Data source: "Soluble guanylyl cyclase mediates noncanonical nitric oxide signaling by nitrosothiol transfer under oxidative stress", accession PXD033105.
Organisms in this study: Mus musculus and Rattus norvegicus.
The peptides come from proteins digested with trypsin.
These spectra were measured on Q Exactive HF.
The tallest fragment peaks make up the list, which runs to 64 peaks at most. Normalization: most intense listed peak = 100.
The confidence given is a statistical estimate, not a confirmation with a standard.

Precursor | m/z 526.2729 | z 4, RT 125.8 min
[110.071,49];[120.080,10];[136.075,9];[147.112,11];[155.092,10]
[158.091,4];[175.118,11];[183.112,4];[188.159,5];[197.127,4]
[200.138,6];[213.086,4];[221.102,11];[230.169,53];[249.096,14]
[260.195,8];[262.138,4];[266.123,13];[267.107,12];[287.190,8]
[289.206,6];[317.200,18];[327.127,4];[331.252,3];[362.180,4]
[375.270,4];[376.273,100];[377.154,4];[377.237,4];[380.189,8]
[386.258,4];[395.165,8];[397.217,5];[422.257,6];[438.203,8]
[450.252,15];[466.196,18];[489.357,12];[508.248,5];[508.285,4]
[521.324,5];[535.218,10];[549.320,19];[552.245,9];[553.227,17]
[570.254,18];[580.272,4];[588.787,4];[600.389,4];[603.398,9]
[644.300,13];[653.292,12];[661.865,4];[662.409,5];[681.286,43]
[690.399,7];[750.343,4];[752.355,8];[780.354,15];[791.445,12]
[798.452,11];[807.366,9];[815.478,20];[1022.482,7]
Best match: (tmt)-SC(mmts)SQVLEHQPDNIK(tmt)
Certainty: firm, 99%
Monoisotopic mass: 2101.0702 Da | Precursor error: -3.7 ppm | Matched intensity: 69% | Cleavages seen: 11 of 13 | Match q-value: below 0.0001 | Order not shown by the fragments: L6-E7, P10-D11
Ions assigned: 376.273 y_1, 489.357 y_2, 603.398 y_3, 815.478 y_5, 661.865 y_9++, 317.200 b_1, 466.196 b_2, 553.227 b_3, 681.286 b_4, 780.354 b_5, 1022.482 b_7, 580.272 b_8++, 644.300 b_9++, 750.343 b_11++, 807.366 b_12++, 798.452 y_5-NH3, 535.218 b_3-H2O, 289.206 a_1, 438.203 a_2, 653.292 a_4, 752.355 a_5, 213.086 int PD, 249.096 int EH-H2O, 266.123 int HQ, 267.107 int EH, 327.127 int PDN, 362.180 int LEH-H2O, 377.154 int EHQ-H2O, 380.189 int LEH, 395.165 int EHQ, 508.248 int LEHQ, 110.071 imm. H, 230.169 whole tag